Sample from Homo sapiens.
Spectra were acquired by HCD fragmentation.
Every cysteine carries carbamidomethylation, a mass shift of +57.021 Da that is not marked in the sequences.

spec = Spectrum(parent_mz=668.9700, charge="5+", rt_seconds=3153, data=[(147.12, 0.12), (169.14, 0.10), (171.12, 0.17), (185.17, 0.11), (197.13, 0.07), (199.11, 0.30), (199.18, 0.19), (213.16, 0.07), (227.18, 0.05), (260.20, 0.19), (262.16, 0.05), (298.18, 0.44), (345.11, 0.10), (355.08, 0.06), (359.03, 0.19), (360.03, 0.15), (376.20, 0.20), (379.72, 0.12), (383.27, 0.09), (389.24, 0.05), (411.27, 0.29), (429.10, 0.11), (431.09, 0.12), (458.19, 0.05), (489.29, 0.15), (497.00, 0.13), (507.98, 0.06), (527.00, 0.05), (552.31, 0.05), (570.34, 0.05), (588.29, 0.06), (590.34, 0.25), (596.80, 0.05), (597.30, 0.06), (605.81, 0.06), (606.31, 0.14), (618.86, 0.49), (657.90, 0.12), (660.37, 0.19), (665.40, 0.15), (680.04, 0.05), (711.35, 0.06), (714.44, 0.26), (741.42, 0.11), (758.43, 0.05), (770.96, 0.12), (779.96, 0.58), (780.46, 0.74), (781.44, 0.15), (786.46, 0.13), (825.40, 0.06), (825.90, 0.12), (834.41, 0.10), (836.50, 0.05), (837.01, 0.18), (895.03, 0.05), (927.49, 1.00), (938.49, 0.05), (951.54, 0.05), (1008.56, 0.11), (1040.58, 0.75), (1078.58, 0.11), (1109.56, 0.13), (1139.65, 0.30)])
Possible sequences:
1. LKSELSGNFEKTILALMKTPVLFDIYEIK	probable
Chemical formula: C156H254N34O44S
Precursor mass error: -8.0 ppm
Matched intensity: 39%
Organism: Homo sapiens
Fragment assignments: y1 147.12, y2 260.20, internal TPV 298.18, y3 389.24, internal TPVL 411.27, y12 3+ 489.29, y4 552.31, y10 2+ 618.86, y11-H2O 2+ 660.37, y5 665.40, y7 927.49, y8 1040.58, y9 1139.65